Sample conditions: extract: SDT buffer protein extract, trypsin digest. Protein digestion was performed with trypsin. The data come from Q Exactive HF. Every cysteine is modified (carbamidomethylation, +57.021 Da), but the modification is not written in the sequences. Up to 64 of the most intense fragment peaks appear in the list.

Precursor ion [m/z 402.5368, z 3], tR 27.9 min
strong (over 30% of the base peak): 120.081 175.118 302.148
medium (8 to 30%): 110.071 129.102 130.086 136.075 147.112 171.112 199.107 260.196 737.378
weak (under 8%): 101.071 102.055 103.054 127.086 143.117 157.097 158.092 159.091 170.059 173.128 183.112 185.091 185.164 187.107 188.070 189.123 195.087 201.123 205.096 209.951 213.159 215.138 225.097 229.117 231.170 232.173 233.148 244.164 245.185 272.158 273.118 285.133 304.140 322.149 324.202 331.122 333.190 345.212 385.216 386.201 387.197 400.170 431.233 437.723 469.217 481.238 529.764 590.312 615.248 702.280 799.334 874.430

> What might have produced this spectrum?
FPSHFTNDLK
Estimated confidence: secure, 99%
Runners-up: none

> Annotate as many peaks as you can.
immonium H 110.07, immonium F 120.08, y1-H2O+ 129.10, y1-NH3+ 130.09, y1+ 147.11, y2+ 260.20, int(PSH-H2O) 304.14, int(PSH) 322.15, int(TND) 331.12, y7++ 437.72, b4+ 469.22, y8++ 481.24, y9++ 529.76, y5+ 590.31, y6+ 737.38, y7+ 874.43

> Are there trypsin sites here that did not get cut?
None present.

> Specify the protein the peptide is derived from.
cAMP-dependent protein kinase (LOC116293512, A0A6P8HVZ2, Actinia tenebrosa), residues 257 to 266.

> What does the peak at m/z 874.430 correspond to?
The ion y7+ gives the peak at m/z 874.430; it corresponds to the last 7 residues (HFTNDLK), charge 1+.

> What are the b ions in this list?
b4.